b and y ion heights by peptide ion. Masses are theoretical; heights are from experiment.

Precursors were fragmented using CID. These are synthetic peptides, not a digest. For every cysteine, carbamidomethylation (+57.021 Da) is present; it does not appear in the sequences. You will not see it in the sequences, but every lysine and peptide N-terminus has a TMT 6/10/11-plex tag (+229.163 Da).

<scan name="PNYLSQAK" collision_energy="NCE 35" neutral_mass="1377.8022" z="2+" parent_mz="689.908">
<mz>376.276 441.266 447.313 575.371 604.329 662.403 717.413 775.488 804.445 932.504 938.551 1003.541 1052.594</mz>
<y>43 20 32 18 52 100 45 43 20 32 23 25 11</y>
<ion>"y_1+" "b_2+" "y_2+" "y_3+" "b_3+" "y_4+" "b_4+" "y_5+" "b_5+" "b_6+" "y_6+" "b_7+" "y_7+"</ion>
</scan>

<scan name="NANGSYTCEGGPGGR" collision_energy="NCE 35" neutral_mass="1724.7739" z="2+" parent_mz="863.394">
<mz>344.213 386.215 415.250 443.236 500.258 529.293 570.741 586.315 629.300 656.273 673.347 691.791 789.331 836.410 890.378 937.458 1053.442 1097.488 1140.474 1197.495 1226.531 1283.552 1311.538 1340.574 1382.575 1437.627 1494.648 1551.670</mz>
<y>36 8 25 11 100 29 6 17 14 11 36 11 22 34 36 26 35 16 21 48 76 18 42 38 33 1 5 16</y>
<ion>"b_1+" "y_4+" "b_2+" "y_5+" "y_6+" "b_3+" "y_11++" "b_4+" "y_7+" "y_13++" "b_5+" "y_14++" "y_8+" "b_6+" "y_9+" "b_7+" "y_10+" "b_8+" "y_11+" "y_12+" "b_9+" "b_10+" "y_13+" "b_11+" "y_14+" "b_12+" "b_13+" "b_14+"</ion>
</scan>

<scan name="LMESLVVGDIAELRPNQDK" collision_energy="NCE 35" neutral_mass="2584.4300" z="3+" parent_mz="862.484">
<mz>343.254 376.276 415.732 474.295 491.303 493.783 550.325 603.337 614.846 619.361 650.365 690.369 706.907 733.404 764.420 792.931 803.453 830.457 842.465 878.497 891.999 902.522 948.541 984.045 986.558 992.057 1001.590 1048.075 1056.578 1058.612 1099.642 1105.588 1122.099 1173.639 1228.685 1286.723 1299.722 1357.760 1412.806 1486.802 1584.854 1599.886 1683.923</mz>
<y>12 35 3 8 3 3 37 20 1 3 2 9 64 3 4 20 16 100 19 9 8 21 10 1 2 28 18 6 14 5 2 74 35 30 2 2 2 3 1 6 2 2 1</y>
<ion>"b_1+" "y_1+" "y_5++" "b_2+" "y_2+" "y_6++" "y_7++" "b_3+" "y_8++" "y_3+" "y_9++" "b_4+" "y_10++" "y_4+" "y_11++" "y_12++" "b_5+" "y_5+" "y_13++" "b_14++" "y_14++" "b_6+" "y_15++" "b_16++" "y_6+" "y_16++" "b_7+" "b_17++" "y_17++" "b_8+" "y_7+" "b_18++" "y_18++" "b_9+" "y_8+" "b_10+" "y_9+" "b_11+" "y_10+" "b_12+" "y_12+" "b_13+" "y_13+"</ion>
</scan>

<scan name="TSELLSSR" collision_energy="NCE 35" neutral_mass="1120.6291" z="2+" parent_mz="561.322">
<mz>175.119 231.637 262.151 288.179 331.218 349.183 418.250 462.267 547.292 575.351 660.377 704.394 773.461 791.426 860.493 947.525</mz>
<y>23 3 6 2 20 11 11 11 100 60 76 10 81 37 32 25</y>
<ion>"y_1+" "y_4++" "y_2+" "y_5++" "b_1+" "y_3+" "b_2+" "y_4+" "b_3+" "y_5+" "b_4+" "y_6+" "b_5+" "y_7+" "b_6+" "b_7+"</ion>
</scan>

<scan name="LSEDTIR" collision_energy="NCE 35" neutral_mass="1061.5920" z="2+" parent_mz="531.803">
<mz>175.119 288.203 343.254 389.251 430.286 504.278 559.329 674.356 720.352 775.404 888.488</mz>
<y>10 69 4 42 2 9 7 51 7 100 11</y>
<ion>"y_1+" "y_2+" "b_1+" "y_3+" "b_2+" "y_4+" "b_3+" "b_4+" "y_6+" "b_5+" "b_6+"</ion>
</scan>

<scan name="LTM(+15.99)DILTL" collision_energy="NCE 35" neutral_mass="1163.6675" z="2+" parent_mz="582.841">
<mz>233.150 346.234 706.364 819.448 932.532 1033.580</mz>
<y>38 10 3 36 100 3</y>
<ion>"y_2+" "y_3+" "b_4+" "b_5+" "b_6+" "b_7+"</ion>
</scan>

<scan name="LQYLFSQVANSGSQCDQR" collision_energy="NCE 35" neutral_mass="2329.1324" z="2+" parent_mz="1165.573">
<mz>343.254 471.313 578.235 634.376 706.294 718.813 747.460 792.347 793.326 848.889 850.347 894.529 930.421 937.379 981.561 1051.422 1109.619 1122.459 1208.688 1221.528 1279.725 1349.586 1393.768 1436.618 1480.800 1537.821 1583.687 1624.853 1696.771 1752.912 1859.834 1912.943 1987.893</mz>
<y>13 52 10 71 8 2 99 3 8 2 27 75 1 45 36 55 57 100 87 49 49 23 32 82 19 8 70 7 29 9 27 3 14</y>
<ion>"b_1+" "b_2+" "y_4+" "b_3+" "y_5+" "y_13++" "b_4+" "y_14++" "y_6+" "y_15++" "y_7+" "b_5+" "y_16++" "y_8+" "b_6+" "y_9+" "b_7+" "y_10+" "b_8+" "y_11+" "b_9+" "y_12+" "b_10+" "y_13+" "b_11+" "b_12+" "y_14+" "b_13+" "y_15+" "b_14+" "y_16+" "b_15+" "y_17+"</ion>
</scan>

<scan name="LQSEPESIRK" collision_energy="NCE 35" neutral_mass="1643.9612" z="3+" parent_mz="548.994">
<mz>323.234 343.254 366.750 376.276 471.313 479.798 532.377 558.345 587.835 635.354 645.461 651.864 687.387 913.483 958.588</mz>
<y>2 4 31 6 10 100 2 3 2 3 1 13 40 9 1</y>
<ion>"y_3++" "b_1+" "y_4++" "y_1+" "b_2+" "y_6++" "y_2+" "b_3+" "y_8++" "b_9++" "y_3+" "y_9++" "b_4+" "b_6+" "y_6+"</ion>
</scan>

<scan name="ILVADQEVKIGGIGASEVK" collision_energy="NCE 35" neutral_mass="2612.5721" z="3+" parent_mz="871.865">
<mz>343.254 376.276 456.338 466.784 475.344 523.806 555.407 580.348 604.387 626.444 691.419 727.953 741.471 758.977 762.456 784.495 808.511 813.006 819.477 841.516 898.058 926.569 932.561 937.062 962.088 989.583 994.575 998.572 1005.604 1030.094 1046.604 1070.125 1079.628 1097.640 1119.659 1136.170 1159.688 1516.946 1567.982</mz>
<y>14 19 26 1 17 1 17 3 5 11 18 65 61 26 8 59 38 28 52 35 44 22 9 100 23 16 19 23 10 46 43 31 23 8 24 26 21 1 3</y>
<ion>"b_1+" "y_1+" "b_2+" "y_7++" "y_2+" "y_9++" "b_3+" "y_10++" "y_3+" "b_4+" "y_4+" "b_9++" "b_5+" "y_11++" "y_5+" "b_10++" "y_12++" "b_11++" "y_6+" "b_12++" "b_13++" "b_14++" "y_7+" "y_14++" "b_15++" "y_8+" "y_15++" "b_7+" "b_16++" "y_16++" "y_9+" "b_17++" "y_17++" "b_8+" "b_18++" "y_18++" "y_10+" "y_11+" "b_10+"</ion>
</scan>

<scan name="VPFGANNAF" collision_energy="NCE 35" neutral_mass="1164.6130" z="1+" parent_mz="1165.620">
<mz>329.239 573.360 593.268 630.381 701.418 740.336 815.461 837.389 929.504 1000.541</mz>
<y>2 6 2 5 7 1 8 100 20 32</y>
<ion>"b_1+" "b_3+" "y_6+" "b_4+" "b_5+" "y_7+" "b_6+" "y_8+" "b_7+" "b_8+"</ion>
</scan>